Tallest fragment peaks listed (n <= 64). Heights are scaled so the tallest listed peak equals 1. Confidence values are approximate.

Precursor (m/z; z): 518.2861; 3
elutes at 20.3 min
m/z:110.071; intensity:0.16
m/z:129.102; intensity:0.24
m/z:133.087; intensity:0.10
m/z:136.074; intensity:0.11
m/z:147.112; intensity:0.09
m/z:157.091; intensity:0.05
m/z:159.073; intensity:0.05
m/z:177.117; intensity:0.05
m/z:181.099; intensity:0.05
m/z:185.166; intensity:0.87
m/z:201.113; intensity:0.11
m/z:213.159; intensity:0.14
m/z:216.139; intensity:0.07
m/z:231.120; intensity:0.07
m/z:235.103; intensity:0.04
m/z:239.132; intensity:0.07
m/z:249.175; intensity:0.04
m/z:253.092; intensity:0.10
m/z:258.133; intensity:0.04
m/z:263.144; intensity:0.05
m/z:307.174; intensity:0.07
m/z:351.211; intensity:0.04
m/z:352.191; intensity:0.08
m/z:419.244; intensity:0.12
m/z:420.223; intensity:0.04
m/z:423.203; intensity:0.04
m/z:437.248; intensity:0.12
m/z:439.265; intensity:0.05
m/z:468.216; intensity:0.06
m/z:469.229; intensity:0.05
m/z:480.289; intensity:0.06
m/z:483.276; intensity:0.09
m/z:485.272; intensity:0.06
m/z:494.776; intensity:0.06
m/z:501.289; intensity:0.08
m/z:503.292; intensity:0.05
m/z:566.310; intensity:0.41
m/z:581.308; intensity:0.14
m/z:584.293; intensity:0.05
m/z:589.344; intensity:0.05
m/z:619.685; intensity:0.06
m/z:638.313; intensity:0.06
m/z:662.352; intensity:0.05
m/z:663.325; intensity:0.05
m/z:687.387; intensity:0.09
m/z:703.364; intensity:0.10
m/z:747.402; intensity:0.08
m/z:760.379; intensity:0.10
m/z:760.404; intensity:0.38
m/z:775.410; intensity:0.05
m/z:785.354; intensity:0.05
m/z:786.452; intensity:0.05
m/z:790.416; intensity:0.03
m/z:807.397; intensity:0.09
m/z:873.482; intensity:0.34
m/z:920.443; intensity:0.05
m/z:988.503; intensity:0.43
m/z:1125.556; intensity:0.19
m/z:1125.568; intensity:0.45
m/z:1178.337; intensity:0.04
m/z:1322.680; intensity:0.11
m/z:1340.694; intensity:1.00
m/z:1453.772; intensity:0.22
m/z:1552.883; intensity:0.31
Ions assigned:
imm(H): 110.071
a2: 185.166
b2: 213.159
internal HD: 253.092
y5 2+: 352.191
y3: 419.244
y7 2+: 437.248
internal SKHD: 468.216
b9-H2O 2+: 485.272
y4: 566.310
b6-H2O: 662.352
y5: 703.364
y6: 760.404
y7: 873.482
y8: 988.503
y9: 1125.556
y11-H2O: 1322.680
y11: 1340.694
y12: 1453.772
Leading candidate: VISKHDLGHFMLR
Certainty: 0.99
Other contenders: none
Modified residues: none
Calculated mass: 1551.8344 Da
Intensity explained: 57%
Bond coverage: 9 of 12
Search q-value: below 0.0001
Protein: Flavin reductase (NADPH) (BLVRB, P30043)
Neutral mass: 1551.836 Da
Order taken from the database: S3-K4, M11-R13

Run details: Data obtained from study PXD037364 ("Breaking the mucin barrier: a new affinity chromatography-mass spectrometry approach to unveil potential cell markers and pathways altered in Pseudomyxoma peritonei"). The study covers Homo sapiens and Trypanosoma cruzi cruzi. The peptides result from digestion with trypsin. The spectra were recorded on TripleTOF 6600.